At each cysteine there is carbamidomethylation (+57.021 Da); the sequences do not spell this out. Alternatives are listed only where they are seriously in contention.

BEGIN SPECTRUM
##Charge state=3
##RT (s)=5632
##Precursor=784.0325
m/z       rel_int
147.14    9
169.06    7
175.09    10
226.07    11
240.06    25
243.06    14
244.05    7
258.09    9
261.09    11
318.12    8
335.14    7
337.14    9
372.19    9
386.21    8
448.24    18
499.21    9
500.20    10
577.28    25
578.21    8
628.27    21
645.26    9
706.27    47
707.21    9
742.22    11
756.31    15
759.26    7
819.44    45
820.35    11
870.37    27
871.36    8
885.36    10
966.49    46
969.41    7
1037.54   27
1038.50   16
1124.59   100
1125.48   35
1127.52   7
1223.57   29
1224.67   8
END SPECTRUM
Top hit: EQPAGCLENQVSAFLEEICR [almost certain, 99%]
Theoretical neutral mass: 2349.0729 Da | Precursor error: +1.2 ppm | Intensity explained: 75% | Cleavages seen: 14 of 19 | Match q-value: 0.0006 | Measured neutral mass: 2349.076 Da | Stretches of unproven order: E1-Q2, P3-L7
Peak annotations:
- y(1), 175.09
- b(2)-H2O, 240.06
- b(2), 258.09
- y(2)-NH3, 318.12
- y(2), 335.14
- b(3)-H2O, 337.14
- y(3), 448.24
- b(9) 2+, 500.20
- y(4), 577.28
- y(4) isotope, 578.21
- y(5), 706.27
- y(5) isotope, 707.21
- b(7), 756.31
- y(6), 819.44
- y(6) isotope, 820.35
- b(8), 885.36
- y(7), 966.49
- y(8), 1037.54
- y(8) isotope, 1038.50
- y(9), 1124.59
- y(9) isotope, 1125.48
- b(10), 1127.52
- y(10), 1223.57
- y(10) isotope, 1224.67

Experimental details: The proteins underwent trypsin digestion. Which fragmentation method? HCD. Fragment tolerance: 0.5 m/z.